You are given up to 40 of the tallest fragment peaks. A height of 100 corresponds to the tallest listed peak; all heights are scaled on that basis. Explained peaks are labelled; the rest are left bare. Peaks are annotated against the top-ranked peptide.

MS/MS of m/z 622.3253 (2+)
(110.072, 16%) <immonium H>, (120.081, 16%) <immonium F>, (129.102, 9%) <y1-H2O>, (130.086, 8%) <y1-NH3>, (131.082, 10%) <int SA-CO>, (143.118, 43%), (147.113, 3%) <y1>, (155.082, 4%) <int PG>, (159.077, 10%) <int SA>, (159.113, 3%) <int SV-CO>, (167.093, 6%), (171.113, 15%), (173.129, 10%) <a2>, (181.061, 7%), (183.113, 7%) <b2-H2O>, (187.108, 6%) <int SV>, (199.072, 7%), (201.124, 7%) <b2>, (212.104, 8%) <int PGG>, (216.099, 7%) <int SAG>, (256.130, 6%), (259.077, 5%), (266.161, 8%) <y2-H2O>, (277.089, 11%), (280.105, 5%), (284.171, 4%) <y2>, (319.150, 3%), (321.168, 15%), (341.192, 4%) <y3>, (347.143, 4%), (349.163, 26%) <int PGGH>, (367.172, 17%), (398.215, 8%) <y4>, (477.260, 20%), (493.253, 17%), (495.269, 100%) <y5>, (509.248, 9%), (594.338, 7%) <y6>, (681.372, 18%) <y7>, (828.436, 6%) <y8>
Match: ISAGSFSVPGGHK (0.99)
Modified residues: none
Elemental formula: C55H86N16O17
Theoretical neutral mass: 1242.6357 Da
Neutral mass: 1242.636 Da
Residues whose order the peaks leave open: I1-S2, A3-S5

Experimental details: Source species: Homo sapiens. The spectra were recorded with HCD fragmentation.